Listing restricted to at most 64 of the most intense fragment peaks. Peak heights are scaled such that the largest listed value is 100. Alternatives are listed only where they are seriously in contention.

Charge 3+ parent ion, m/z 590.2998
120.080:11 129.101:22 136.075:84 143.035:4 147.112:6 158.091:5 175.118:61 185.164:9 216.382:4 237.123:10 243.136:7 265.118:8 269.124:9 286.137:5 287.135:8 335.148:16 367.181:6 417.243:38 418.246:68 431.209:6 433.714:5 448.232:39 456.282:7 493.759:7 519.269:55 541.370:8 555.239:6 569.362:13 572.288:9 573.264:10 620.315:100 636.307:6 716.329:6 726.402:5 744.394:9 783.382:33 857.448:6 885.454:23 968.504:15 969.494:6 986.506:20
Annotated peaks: 175.118 y1 +R, 335.148 y2 +C[Carbamidomethyl], 448.232 y3 +L, 519.269 y4 +A, 620.315 y5 +T, 783.382 y6 +Y, 456.282 b4, 569.362 b5 +I, 885.454 b9, 986.506 b10 +T, 493.759 b10^2, 158.091 y1-NH3, 431.209 y3-NH3, 433.714 y7-H2O^2, 968.504 b10-H2O, 969.494 b10-NH3, 541.370 a5, 237.123 internal-TY-CO, 265.118 internal-TY, 136.075 immonium Y
Candidate sequences: {"KVEVIGGSDTYTALC[Carbamidomethyl]R": "99%"}
Mods: carbamidomethylation on C15; Formula: C75H125N21O26S; Precursor error: -2.8 ppm; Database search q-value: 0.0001; Protein match: Thymidine kinase (thk-1, G5EEZ5); Protein positions: 190-205

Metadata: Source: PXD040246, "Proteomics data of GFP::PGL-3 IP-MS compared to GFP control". Organism: Caenorhabditis elegans. Recorded for this sample: material: embryos; treatment: heat stress (26 °C); extract: GFP-Trap immunoprecipitation. The digesting enzyme was trypsin. MS instrument: Orbitrap Exploris 480 | fragmentation: HCD.